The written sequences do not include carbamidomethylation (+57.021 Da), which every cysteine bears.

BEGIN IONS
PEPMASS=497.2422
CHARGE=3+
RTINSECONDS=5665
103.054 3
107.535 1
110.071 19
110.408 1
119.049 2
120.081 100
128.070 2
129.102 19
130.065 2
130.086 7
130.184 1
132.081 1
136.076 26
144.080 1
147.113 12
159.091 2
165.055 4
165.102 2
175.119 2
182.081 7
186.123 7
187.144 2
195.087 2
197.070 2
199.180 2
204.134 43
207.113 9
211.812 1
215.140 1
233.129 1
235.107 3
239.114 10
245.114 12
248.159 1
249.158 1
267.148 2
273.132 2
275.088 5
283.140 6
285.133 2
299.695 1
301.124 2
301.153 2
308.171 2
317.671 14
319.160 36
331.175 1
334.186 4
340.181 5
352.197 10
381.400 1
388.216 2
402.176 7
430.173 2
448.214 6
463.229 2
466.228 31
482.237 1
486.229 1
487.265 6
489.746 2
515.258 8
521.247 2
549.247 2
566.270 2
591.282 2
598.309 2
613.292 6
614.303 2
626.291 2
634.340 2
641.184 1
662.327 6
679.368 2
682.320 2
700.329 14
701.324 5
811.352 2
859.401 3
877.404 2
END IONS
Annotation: 147.113 = y1, 204.134 = y2, 319.160 = y3, 466.228 = y4, 613.292 = y5, 700.329 = y6, 215.140 = b2, 352.197 = b3, 515.258 = b4, 662.327 = b5, 129.102 = y1-18, 130.086 = y1-17, 186.123 = y2-18, 448.214 = y4-18, 682.320 = y6-18, 811.352 = y7-17, 334.186 = b3-18, 859.401 = b7-18, 187.144 = a2, 487.265 = a4, 207.113 = SF-28 internal, 235.107 = SF internal, 239.114 = TH internal, 402.176 = THY internal, 549.247 = THYF internal, 110.071 = imm. H, 120.081 = imm. F, 136.076 = imm. Y
Plausible peptides: {"LTHYFQSFFN[+0.9840]GK": 0.99}
PTMs: deamidation on N10
Formula: C72H96N16O19
Precursor mass error: +0.7 ppm
Intensity explained: 75%
Bonds covered: 10 of 11
Source protein: Kinesin-like protein KIF20B (KIF20B, Q96Q89)
Protein positions: 436-447
Neutral mass: 1488.705 Da
Residues whose order the peaks leave open: L1-T2

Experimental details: Biological source: Homo sapiens. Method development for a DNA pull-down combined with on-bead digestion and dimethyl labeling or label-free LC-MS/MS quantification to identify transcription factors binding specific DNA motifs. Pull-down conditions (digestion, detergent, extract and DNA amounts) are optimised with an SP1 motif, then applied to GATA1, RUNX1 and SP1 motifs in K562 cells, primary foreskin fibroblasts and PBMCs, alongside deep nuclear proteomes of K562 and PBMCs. The sample: strain: K562; treatment: none (nuclear proteome); extract: nuclear extract, FASP digest; method: label-free, SAX fractionation; fraction: SAX pH 4. The proteins were cleaved with trypsin. Note that fragmentation was by HCD.